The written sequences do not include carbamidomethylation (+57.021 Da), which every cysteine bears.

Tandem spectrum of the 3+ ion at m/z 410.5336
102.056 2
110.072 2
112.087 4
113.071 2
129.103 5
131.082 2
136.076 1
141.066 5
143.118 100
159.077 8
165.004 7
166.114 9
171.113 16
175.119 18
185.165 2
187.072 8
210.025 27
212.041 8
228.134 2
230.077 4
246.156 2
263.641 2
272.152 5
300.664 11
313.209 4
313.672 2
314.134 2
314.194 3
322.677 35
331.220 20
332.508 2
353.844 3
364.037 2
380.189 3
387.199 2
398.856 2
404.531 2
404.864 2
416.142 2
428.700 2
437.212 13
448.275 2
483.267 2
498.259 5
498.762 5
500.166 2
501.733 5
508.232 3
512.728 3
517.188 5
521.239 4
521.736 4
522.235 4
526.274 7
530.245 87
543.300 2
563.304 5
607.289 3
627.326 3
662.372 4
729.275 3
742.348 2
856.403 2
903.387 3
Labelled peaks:
y1+: 175.119
y2+: 331.220
y2++: 166.114
y4+: 543.300
y4++: 272.152
y5++: 322.677
y6++: 380.189
y7++: 437.212
y8++: 501.733
y9++: 530.245
b2+: 171.113
b3+: 228.134
y2-H2O+: 313.209
y2-NH3+: 314.194
y4-NH3+: 526.274
y4-NH3++: 263.641
y5-NH3+: 627.326
y5-H2O++: 313.672
y6-NH3+: 742.348
y7-NH3++: 428.700
y9-H2O++: 521.239
y9-NH3++: 521.736
a2+: 143.118
parent-H2O+++: 404.531
int GE-CO: 159.077
int GE: 187.072
int ND: 230.077
int DTP: 314.134
int GEND: 416.142
immonium E: 102.056
immonium R-NH3: 112.087
parent-H2O+++ isotope: 404.864
y9-NH3++ isotope: 522.235
Best hit: GLGENDTPDRR - confident
Modifications: none
Elemental formula: C48H80N18O20
Calculated monoisotopic mass: 1228.5796 Da
Mass error: -0.5 ppm
Cleavages seen: 8 of 10
Measured neutral mass: 1228.579 Da

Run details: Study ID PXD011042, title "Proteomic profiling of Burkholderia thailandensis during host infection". Species in the dataset: Homo sapiens and Burkholderia thailandensis. The study applies BONCAT labelling (azidonorleucine incorporated through an engineered methionyl-tRNA synthetase, then biotin click chemistry and streptavidin enrichment) to Burkholderia thailandensis. It profiles the bacterial proteome during infection of A549 human lung epithelial cells and compares it with bacterial monoculture in LB. Input lysates and enriched eluates were analysed, with three biological replicates per condition for the quantitative comparison. Click reaction with biotin-alkyne and streptavidin enrichment; short SDS-PAGE lane cut into 10 bands, in-gel trypsin digestion; nanoLC C18 coupled to Q Exactive, data-dependent top-15, label-free spectral counting. The sample: extract: total lysate (input); fraction: gel band 10. Enzyme used for proteolysis: trypsin. Measurements were performed with Q Exactive as the instrument.